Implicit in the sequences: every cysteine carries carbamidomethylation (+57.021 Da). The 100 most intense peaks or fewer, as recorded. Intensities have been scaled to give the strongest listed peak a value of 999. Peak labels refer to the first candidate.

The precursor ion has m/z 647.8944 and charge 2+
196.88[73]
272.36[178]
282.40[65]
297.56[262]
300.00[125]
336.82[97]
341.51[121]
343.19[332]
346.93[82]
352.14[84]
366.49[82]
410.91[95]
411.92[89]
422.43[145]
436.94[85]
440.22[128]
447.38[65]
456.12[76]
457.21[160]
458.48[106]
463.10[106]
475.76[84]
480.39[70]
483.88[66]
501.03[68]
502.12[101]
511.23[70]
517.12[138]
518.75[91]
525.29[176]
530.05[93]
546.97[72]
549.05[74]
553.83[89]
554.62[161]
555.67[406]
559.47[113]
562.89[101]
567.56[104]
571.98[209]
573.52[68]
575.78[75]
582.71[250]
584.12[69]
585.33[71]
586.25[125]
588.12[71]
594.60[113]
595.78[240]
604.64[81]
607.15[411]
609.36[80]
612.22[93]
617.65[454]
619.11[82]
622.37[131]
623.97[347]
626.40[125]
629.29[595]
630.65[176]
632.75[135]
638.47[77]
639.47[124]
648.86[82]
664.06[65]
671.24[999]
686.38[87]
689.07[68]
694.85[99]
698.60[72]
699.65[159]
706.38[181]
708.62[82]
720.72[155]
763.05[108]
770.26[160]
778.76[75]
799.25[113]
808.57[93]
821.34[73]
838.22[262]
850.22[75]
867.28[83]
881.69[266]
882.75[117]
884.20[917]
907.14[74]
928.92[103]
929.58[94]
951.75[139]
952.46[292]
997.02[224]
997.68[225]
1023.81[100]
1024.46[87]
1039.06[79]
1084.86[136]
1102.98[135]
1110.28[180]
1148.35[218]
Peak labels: 343.19 y3 | 410.91 b4 | 457.21 y4 | 525.29 b5 | 555.67 y10(2+) | 571.98 y5 | 607.15 b6-17 | 612.22 y11(2+) | 623.97 b6 | 671.24 y6 | 770.26 y7 | 821.34 b8-17 | 838.22 b8 | 867.28 y8-17 | 884.20 y8 | 952.46 b9 | 1110.28 y10 | 1148.35 b11
Top hit: ALLLNVVDNPVK
Confidence: confident
Modified residues: none
Theoretical neutral mass: 1293.7656 Da
Mass error: +6.6 ppm
Share of listed intensity explained: 35%
Cleavages seen: 9 of 11
Protein match: Serine/threonine transporter SstT (sstT, A0A2T5IJV8)
Species: Trichococcus patagoniensis

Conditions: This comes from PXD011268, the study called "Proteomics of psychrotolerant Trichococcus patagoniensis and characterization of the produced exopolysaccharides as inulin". Sampled organism(s): Trichococcus patagoniensis. Recorded for this sample: strain: DSM 18806T; material: cells; treatment: growth at 0 °C; extract: French press lysate, in-gel tryptic digest; fraction: gel slice c. The protease here was trypsin. Mass spectrometer LTQ Orbitrap, fragmentation CID. Expect fragment mass errors of up to 0.5 m/z.